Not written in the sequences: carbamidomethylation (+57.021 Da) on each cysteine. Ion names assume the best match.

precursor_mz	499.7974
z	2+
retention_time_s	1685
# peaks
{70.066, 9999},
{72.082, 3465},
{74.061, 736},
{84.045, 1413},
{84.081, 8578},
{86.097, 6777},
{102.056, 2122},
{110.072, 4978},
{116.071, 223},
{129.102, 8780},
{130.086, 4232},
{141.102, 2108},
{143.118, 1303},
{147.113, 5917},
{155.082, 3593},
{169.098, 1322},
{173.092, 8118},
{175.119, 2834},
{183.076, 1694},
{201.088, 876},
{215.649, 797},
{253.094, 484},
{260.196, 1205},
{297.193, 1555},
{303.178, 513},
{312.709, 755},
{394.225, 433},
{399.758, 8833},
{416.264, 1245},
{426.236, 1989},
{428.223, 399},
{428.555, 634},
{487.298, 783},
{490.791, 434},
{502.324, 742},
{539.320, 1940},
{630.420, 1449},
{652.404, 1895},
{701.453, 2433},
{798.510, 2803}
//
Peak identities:
147.113: y1
260.196: y2
502.324: y4
630.420: y5
701.453: y6
798.510: y7
399.758: y7 2+
201.088: b2
129.102: y1-H2O
130.086: y1-NH3
183.076: b2-H2O
102.056: a1
173.092: a2
490.791: precursor-H2O 2+
141.102: AP-CO internal
169.098: AP internal
297.193: PAK internal
426.236: PAKE internal
539.320: PAKEI internal
652.404: PAKEIL internal
70.066: immonium P
84.045: immonium E-H2O
84.081: immonium K-NH3
86.097: immonium L/I
First choice: EAPAKEILK [99%]
Monoisotopic mass: 997.5808 Da
Matched intensity: 79%
Backbone bonds with an ion: 6 of 8
Precursor neutral mass: 997.580 Da
Order not shown by the fragments: E1-A2, E6-I7

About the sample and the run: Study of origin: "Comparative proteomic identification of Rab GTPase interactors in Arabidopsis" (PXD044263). The sample was taken from Arabidopsis thaliana. Sample details: strain: Col-0; material: roots; treatment: naphthyl acetic acid; dose: 5 µM; time: 3 days after treatment (17 days growth); medium: 0.3x Murashige and Skoog, 1% sucrose, liquid; extract: anti-GFP co-immunoprecipitation of crosslinked microsomes. The peptides result from digestion with trypsin. The measurements were made on Q Exactive.